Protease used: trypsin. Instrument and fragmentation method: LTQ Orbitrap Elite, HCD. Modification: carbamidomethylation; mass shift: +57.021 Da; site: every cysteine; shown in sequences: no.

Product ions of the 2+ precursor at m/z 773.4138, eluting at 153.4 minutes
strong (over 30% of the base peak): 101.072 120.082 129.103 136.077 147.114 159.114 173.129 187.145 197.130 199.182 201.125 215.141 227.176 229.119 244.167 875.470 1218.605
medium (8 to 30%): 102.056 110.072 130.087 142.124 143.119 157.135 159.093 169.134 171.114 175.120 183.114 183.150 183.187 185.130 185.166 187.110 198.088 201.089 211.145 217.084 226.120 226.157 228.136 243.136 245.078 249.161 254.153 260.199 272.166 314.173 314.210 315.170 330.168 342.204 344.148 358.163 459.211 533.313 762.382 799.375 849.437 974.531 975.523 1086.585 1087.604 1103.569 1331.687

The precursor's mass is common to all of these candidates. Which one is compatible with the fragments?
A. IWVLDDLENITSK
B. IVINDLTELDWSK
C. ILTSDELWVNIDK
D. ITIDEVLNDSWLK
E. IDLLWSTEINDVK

ITIDEVLNDSWLK (D).

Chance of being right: 0.99
Ion assignments:
* 102.056 = imm(E)
* 129.103 = y1-H2O
* 130.087 = y1-NH3
* 147.114 = y1
* 159.093 = imm(W)
* 187.145 = a2
* 197.130 = b2-H2O
* 215.141 = b2
* 260.199 = y2
* 330.168 = internal TID
* 342.204 = internal EVL
* 344.148 = internal DEV
* 358.163 = internal IDE
* 459.211 = internal TIDE
* 533.313 = y4
* 762.382 = y6
* 875.470 = y7
* 974.531 = y8
* 1103.569 = y9
* 1218.605 = y10
* 1331.687 = y11